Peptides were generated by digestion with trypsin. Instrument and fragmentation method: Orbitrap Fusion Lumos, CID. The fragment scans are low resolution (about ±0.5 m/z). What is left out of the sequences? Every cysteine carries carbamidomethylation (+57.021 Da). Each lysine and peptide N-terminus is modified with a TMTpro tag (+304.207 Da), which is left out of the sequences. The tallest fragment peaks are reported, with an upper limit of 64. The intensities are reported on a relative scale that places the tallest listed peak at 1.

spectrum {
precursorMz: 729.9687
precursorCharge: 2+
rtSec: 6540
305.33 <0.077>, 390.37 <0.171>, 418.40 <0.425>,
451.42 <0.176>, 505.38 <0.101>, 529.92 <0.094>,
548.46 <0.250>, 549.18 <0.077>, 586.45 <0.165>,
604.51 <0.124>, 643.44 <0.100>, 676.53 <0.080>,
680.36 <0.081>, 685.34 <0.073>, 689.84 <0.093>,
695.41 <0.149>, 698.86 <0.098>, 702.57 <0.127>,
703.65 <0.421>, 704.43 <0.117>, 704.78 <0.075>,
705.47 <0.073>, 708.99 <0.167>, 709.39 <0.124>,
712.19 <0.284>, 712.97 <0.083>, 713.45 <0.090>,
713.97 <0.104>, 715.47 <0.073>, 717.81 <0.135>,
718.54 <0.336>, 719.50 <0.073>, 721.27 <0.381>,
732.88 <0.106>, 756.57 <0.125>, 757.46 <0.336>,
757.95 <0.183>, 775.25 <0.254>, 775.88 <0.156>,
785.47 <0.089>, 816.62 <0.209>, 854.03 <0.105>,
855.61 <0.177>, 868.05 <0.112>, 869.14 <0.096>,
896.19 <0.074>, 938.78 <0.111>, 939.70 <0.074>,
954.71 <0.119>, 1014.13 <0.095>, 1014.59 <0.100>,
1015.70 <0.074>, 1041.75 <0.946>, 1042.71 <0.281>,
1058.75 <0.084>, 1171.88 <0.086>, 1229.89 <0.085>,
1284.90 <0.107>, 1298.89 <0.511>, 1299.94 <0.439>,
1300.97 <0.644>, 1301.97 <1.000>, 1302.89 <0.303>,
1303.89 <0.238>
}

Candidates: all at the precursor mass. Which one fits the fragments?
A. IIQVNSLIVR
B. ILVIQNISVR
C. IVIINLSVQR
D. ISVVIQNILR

Answer: D
In terms of matched b and y ions, the counts are 3 for A, 3 for B, 3 for C and 13 for D.

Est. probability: 99%
Marked peaks: {"643.44": "y5", "756.57": "y6", "855.61": "y7", "954.71": "y8", "1041.75": "y9", "418.40": "b1", "505.38": "b2", "604.51": "b3", "703.65": "b4", "816.62": "b5", "1058.75": "b7", "1171.88": "b8", "1284.90": "b9", "586.45": "b3-H2O", "390.37": "a1", "721.27": "p-H2O^2+", "1042.71": "y9 isotope"}